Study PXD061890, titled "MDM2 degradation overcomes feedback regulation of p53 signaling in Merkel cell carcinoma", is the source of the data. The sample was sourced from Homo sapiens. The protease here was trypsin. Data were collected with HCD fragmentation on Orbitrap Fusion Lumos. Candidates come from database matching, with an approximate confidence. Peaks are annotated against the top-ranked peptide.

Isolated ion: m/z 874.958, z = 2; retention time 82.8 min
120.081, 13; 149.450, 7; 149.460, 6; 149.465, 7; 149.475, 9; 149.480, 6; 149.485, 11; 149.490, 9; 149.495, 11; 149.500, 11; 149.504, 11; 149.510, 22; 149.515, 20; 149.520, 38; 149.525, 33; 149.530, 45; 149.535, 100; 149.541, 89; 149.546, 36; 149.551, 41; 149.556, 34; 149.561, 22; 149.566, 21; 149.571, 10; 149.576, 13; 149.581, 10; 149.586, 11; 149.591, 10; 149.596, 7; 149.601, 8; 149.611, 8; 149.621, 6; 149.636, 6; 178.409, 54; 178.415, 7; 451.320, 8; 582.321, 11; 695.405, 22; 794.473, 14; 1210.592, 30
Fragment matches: 1210.592 (b8); 695.405 (b3); 794.473 (b4); 120.081 (immonium F); 582.321 (b2)
ID: [TMTpro]-NYIVEDGDIIFF
Estimated probability: 50%
Other candidates: none found
Observed mass: 1747.901 Da